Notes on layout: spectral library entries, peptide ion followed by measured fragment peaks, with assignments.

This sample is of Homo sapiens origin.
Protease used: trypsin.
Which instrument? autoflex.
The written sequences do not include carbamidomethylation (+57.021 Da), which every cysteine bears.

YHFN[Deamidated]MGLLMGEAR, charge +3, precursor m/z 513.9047
110.193 (3)
122.640 (3)
264.045 (29)
292.606 (18)
301.133 (34) [b2+]
389.185 (52)
397.180 (24)
415.211 (25) [y8-NH3++]
432.216 (90) [y4+]
434.223 (28)
448.197 (31) [b3+]
448.608 (20)
482.292 (13)
517.220 (23)
522.310 (23)
523.356 (12)
526.247 (28)
529.201 (13)
532.283 (25)
551.249 (44)
563.249 (74)
564.259 (35)
566.259 (38)
577.285 (14)
591.277 (30)
594.138 (3)
619.365 (18)
631.275 (19)
631.315 (23)
641.859 (10)
641.899 (7)
644.280 (18)
653.277 (35)
656.293 (29)
659.315 (14) [y6-NH3+]
661.249 (26)
663.194 (32)
664.775 (91)
676.319 (46)
676.350 (70) [y6+]
678.311 (36)
694.256 (28)
694.273 (7) [b5+]
696.261 (25)
701.311 (28)
712.321 (45)
718.448 (26)
722.306 (9)
723.286 (22)
726.824 (29)
751.287 (84) [b6+]
752.910 (34)
753.274 (21)
772.415 (11) [y7-NH3+]
836.370 (19)
864.368 (100) [b7+]
866.387 (14)
868.720 (6)
905.515 (15)
917.260 (17)
926.390 (15)
941.563 (37)
977.460 (23) [b8+]
1166.435 (18)
Probability correct: 0.95